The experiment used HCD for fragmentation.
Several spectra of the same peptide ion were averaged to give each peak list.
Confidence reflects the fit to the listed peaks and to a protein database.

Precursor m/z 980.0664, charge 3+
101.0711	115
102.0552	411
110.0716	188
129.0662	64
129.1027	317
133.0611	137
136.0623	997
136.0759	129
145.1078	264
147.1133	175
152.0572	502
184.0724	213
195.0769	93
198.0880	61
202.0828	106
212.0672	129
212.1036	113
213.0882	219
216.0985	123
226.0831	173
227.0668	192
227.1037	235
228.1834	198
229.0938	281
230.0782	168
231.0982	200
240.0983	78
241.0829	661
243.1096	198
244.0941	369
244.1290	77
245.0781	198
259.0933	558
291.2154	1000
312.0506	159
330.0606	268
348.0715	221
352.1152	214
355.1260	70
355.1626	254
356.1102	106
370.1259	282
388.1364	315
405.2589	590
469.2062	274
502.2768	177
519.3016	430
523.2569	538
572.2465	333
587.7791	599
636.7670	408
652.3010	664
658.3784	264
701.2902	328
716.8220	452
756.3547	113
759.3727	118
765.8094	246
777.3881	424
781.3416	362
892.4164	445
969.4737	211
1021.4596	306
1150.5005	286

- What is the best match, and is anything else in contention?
  [iTRAQ4plex]-K[iTRAQ4plex]S[Phospho]GDEEEEEEEEEEDEENNK[iTRAQ4plex]
How sure: almost certain, 99%

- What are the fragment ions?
  imm E = 102.06, intact tag = 145.11, internal-EN-CO = 216.10, internal-EN-H2O = 226.08, internal-DE-H2O = 227.07, internal-NN = 229.09, internal-EE-CO = 231.10, internal-EE-H2O = 241.08, internal-EN = 244.09, internal-DE = 245.08, internal-EE = 259.09, y1 = 291.22, internal-EEE-H2O = 370.13, internal-EEE = 388.14, y2 = 405.26, y3-NH3 = 502.28, y3 = 519.30, b7-H3PO4²⁺ = 523.26, b7²⁺ = 572.25, b8-H3PO4²⁺ = 587.78, b8²⁺ = 636.77, b9-H3PO4²⁺ = 652.30, b4-H3PO4 = 658.38, b9²⁺ = 701.29, b10-H3PO4²⁺ = 716.82, b4 = 756.35, y5-H2O = 759.37, b10²⁺ = 765.81, y5 = 777.39, b11-H3PO4²⁺ = 781.34, y6 = 892.42, y7 = 1021.46, y8 = 1150.50

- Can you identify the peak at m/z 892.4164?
  m/z 892.4164 corresponds to y6, i.e. the last 6 residues (DEENNK), charge 1+.

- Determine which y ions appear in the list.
  y1, y2, y3, y5, y6, y7 and y8.

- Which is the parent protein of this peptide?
  DNA/RNA-binding protein ALBA2 (ALBA2, Q8IDN4), residues 97 to 116.